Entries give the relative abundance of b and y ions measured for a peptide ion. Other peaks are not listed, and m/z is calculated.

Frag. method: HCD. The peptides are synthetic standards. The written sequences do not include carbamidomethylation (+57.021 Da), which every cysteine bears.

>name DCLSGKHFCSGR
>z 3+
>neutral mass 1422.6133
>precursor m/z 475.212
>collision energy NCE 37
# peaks
175.119 0.09 "y1"
232.140 0.04 "y2"
276.065 0.32 "b2"
319.172 0.15 "y3"
382.169 0.63 "y6^2"
446.216 0.08 "y7^2"
474.727 0.14 "y8^2"
479.203 0.45 "y4"
518.243 0.53 "y9^2"
574.785 0.16 "y10^2"
626.271 1.00 "y5"
654.800 0.01 "y11^2"
763.330 0.80 "y6"
891.425 0.03 "y7"
948.447 0.08 "y8"
1035.479 0.05 "y9"

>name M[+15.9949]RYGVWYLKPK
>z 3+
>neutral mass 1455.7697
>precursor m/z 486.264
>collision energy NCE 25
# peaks
147.113 0.02 "y1"
243.176 0.03 "y4^2"
244.166 0.20 "y2"
262.618 0.02 "b4^2"
304.144 0.01 "b2"
312.152 0.02 "b5^2"
324.708 0.19 "y5^2"
372.261 0.15 "y3"
405.192 0.20 "b6^2"
417.747 0.33 "y6^2"
467.207 0.02 "b3"
467.281 0.01 "y7^2"
485.345 0.49 "y4"
486.723 0.03 "b7^2"
524.229 0.19 "b4"
623.297 1.00 "b5"
648.408 0.72 "y5"
655.839 0.02 "b10^2"
809.376 0.31 "b6"
834.487 0.23 "y6"
972.440 0.05 "b7"
1085.524 0.02 "b8"

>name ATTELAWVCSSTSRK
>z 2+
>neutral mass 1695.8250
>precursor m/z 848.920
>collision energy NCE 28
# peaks
147.113 0.02 "y1"
173.092 0.04 "b2"
390.246 0.04 "y3"
403.182 0.25 "b4"
491.294 0.06 "y4"
516.266 0.17 "b5"
555.772 0.06 "y9^2"
578.326 0.08 "y5"
587.304 0.26 "b6"
591.290 0.05 "y10^2"
647.832 0.18 "y11^2"
665.358 0.16 "y6"
712.354 0.09 "y12^2"
762.877 0.23 "y13^2"
773.383 0.16 "b7"
813.401 0.05 "y14^2"
825.388 0.75 "y7"
872.451 0.07 "b8"
924.457 0.67 "y8"
1032.482 0.04 "b9"
1110.536 1.00 "y9"
1119.514 0.03 "b10"
1181.573 0.74 "y10"
1294.657 0.17 "y11"
1423.700 0.04 "y12"
1524.748 0.06 "y13"

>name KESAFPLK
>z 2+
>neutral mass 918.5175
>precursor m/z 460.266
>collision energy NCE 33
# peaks
147.113 0.56 "y1"
258.145 0.08 "b2"
260.197 0.18 "y2"
357.250 1.00 "y3"
416.214 0.05 "b4"
504.318 0.15 "y4"
563.282 0.71 "b5"
575.355 0.06 "y5"
660.335 0.08 "b6"
662.387 0.46 "y6"
773.419 0.21 "b7"
791.430 0.65 "y7"

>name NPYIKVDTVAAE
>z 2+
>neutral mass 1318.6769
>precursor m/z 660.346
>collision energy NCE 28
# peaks
148.060 0.83 "y1"
212.103 0.15 "b2"
219.098 1.00 "y2"
290.135 0.29 "y3"
375.166 0.34 "b3"
466.248 0.07 "b8^2"
488.250 0.24 "b4"
515.782 0.20 "b9^2"
551.301 0.39 "b10^2"
586.819 0.17 "b11^2"
603.324 0.10 "y11^2"
616.345 0.05 "b5"
715.414 0.10 "b6"
830.441 0.07 "b7"
832.441 0.15 "y8"
931.488 0.12 "b8"
1030.557 0.27 "b9"
1101.594 0.27 "b10"
1108.589 0.07 "y10"
1172.631 0.07 "b11"

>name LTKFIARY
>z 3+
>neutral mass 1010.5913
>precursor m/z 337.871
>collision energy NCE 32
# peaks
182.081 0.06 "y1"
338.182 0.16 "y2"
399.237 0.03 "y6^2"
409.219 0.35 "y3"
490.302 0.03 "b4"
522.303 0.34 "y4"
669.372 1.00 "y5"
797.467 0.02 "y6"